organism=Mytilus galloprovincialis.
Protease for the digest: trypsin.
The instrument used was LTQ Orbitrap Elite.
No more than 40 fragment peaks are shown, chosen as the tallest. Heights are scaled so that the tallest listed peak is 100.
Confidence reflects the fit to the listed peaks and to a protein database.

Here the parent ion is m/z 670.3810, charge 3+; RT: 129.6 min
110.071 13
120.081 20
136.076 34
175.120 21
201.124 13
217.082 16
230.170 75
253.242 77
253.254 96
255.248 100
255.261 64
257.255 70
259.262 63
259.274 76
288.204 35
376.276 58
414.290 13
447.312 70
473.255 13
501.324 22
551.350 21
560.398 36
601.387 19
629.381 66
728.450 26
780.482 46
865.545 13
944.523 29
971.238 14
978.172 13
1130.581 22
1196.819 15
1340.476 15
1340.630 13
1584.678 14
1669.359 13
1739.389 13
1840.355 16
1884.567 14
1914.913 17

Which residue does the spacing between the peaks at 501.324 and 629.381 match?
Difference 128.057, in line with glutamine (Q) (residue mass 128.059).

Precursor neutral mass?
Subtract 1.00728 from the m/z and multiply the result by 3: 2008.121 Da.

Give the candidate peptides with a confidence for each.
* [+229.1629]-GLTQVTDEGVGYIAK[+229.1629] (confidence 0.99)

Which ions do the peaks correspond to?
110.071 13 ?
120.081 20 ?
136.076 34 imm. Y
175.120 21 ?
201.124 13 ?
217.082 16 ?
230.170 75 tag ion
253.242 77 ?
253.254 96 ?
255.248 100 ?
255.261 64 ?
257.255 70 ?
259.262 63 ?
259.274 76 ?
288.204 35 ?
376.276 58 y1
414.290 13 ?
447.312 70 y2
473.255 13 ?
501.324 22 b3
551.350 21 ?
560.398 36 y3
601.387 19 a4
629.381 66 b4
728.450 26 b5
780.482 46 y5
865.545 13 ?
944.523 29 b7
971.238 14 ?
978.172 13 ?
1130.581 22 b9
1196.819 15 ?
1340.476 15 ?
1340.630 13 ?
1584.678 14 ?
1669.359 13 ?
1739.389 13 ?
1840.355 16 ?
1884.567 14 ?
1914.913 17 ?